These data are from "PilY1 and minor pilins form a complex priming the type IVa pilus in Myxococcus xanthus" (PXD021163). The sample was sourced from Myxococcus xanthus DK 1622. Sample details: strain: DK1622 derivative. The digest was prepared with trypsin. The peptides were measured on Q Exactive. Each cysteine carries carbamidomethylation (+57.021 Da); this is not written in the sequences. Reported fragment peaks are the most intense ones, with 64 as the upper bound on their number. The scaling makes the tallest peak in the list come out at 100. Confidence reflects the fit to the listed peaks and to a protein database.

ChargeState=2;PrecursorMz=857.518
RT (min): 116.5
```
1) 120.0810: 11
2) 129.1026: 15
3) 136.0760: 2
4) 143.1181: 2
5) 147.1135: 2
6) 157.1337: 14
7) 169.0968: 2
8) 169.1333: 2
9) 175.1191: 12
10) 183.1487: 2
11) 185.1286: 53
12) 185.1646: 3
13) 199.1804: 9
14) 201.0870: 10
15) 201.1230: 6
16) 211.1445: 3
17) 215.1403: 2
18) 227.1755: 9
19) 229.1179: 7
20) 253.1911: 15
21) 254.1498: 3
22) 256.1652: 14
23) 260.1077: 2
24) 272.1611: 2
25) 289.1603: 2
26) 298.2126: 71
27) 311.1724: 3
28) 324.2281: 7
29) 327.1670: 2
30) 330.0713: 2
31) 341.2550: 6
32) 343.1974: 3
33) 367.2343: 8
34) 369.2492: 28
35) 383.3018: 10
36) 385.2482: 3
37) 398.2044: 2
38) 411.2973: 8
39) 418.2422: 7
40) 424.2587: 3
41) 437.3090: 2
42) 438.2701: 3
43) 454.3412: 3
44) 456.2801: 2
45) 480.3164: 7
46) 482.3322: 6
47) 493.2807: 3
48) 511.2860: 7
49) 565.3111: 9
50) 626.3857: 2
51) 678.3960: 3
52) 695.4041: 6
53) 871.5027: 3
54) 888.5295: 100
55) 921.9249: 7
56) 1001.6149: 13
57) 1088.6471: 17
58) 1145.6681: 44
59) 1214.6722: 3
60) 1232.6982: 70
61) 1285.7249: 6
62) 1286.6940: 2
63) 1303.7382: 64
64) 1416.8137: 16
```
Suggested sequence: LALLASGSIPLLFSGVR
Confidence: near certain
Calculated monoisotopic mass: 1713.0189 Da; Intensity explained: 81%; Backbone bonds with an ion: 12 of 16; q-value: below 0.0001; Measured neutral mass: 1713.021 Da
Peak identities: [(120.0810, "immonium F"), (157.1337, "a2"), (175.1191, "y1"), (183.1487, "internal IP-CO"), (185.1286, "b2"), (199.1804, "internal LL-CO"), (201.1230, "internal SI"), (211.1445, "internal IP"), (227.1755, "internal LL"), (254.1498, "internal LAS-H2O"), (272.1611, "internal LAS"), (298.2126, "b3"), (324.2281, "internal IPL"), (369.2492, "internal ALLA"), (383.3018, "a4"), (411.2973, "b4"), (418.2422, "y4"), (437.3090, "internal IPLL"), (454.3412, "a5"), (482.3322, "b5"), (565.3111, "y5"), (626.3857, "b7"), (678.3960, "y6"), (695.4041, "b8-H2O"), (871.5027, "y8-NH3"), (888.5295, "y8"), (1001.6149, "y9"), (1088.6471, "y10"), (1145.6681, "y11"), (1232.6982, "y12"), (1285.7249, "y13-H2O"), (1303.7382, "y13"), (1416.8137, "y14")]